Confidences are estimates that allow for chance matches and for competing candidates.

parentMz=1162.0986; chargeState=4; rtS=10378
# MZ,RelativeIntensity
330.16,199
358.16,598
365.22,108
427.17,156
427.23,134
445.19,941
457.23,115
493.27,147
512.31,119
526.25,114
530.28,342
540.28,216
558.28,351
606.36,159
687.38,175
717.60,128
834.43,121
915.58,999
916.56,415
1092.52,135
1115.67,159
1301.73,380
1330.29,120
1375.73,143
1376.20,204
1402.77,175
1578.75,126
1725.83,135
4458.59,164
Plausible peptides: {"SIDEIVPLTDLFFEEFPELSKEEKEFMTGETVPIVLQAFK": 0.90}
Modified residues: none
Molecular formula: C216H330N44O67S
Species: Streptococcus mutans
Assignments:
330.16: internal-LTD
358.16: internal-IDE
365.22: y3
445.19: b4
457.23: internal-DEIV
493.27: y4
530.28: a5
558.28: b5
606.36: y5
915.58: y8
1115.67: y10
1301.73: y12
1375.73: y24^2
1402.77: y13

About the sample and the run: The sample was sourced from Streptococcus mutans serotype C. Recorded for this sample: material: cytoplasmic membrane; medium: Terleckyj defined medium; genotype: srtA deletion. Protease used: trypsin. Mass spectrometer: Q Exactive HF.